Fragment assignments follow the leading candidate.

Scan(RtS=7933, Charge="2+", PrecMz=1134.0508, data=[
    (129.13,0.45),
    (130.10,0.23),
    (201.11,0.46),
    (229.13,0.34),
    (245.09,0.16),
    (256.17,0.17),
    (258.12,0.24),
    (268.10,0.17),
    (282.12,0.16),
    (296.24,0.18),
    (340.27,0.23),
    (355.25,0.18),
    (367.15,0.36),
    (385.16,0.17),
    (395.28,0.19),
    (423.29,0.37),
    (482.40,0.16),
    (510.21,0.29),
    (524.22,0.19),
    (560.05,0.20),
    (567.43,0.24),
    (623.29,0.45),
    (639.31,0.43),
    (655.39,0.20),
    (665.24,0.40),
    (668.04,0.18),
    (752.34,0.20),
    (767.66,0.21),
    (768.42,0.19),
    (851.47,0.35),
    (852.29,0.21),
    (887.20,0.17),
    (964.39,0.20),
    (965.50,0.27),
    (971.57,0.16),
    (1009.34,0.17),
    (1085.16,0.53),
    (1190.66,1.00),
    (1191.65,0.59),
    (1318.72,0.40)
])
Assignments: 423.29 y3 +FEK, 665.24 y5 +LE, 964.39 y8 +IGE, 1190.66 y10 +PE, 1318.72 y11 +K, 229.13 b2 +DL, 129.13 y1-H2O, 258.12 y2-H2O, 510.21 b5-H3PO4, 623.29 b6-H3PO4, 752.34 b7-H3PO4, 201.11 a2, 851.47 y7 or b8-H3PO4, 1085.16 parent-H3PO4²⁺, 1191.65 y10 iso1
Sequences that fit: {"DLDS(+79.97)PIEVKPEIGELEFEK": "99%"}
Modifications: phosphorylation on S4
Monoisotopic mass: 2266.0658 Da
Error: +9.4 ppm
Intensity explained: 55%
Bond coverage: 6 of 18
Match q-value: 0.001
Species: Saccharomyces cerevisiae
Measured neutral mass: 2266.087 Da

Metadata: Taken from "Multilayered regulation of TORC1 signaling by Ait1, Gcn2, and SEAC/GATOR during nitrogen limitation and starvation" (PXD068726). Organism: Saccharomyces cerevisiae. Digested with trypsin. The instrument used was Orbitrap Fusion Lumos. Fragments were measured at unit resolution, so match them within 0.5 m/z.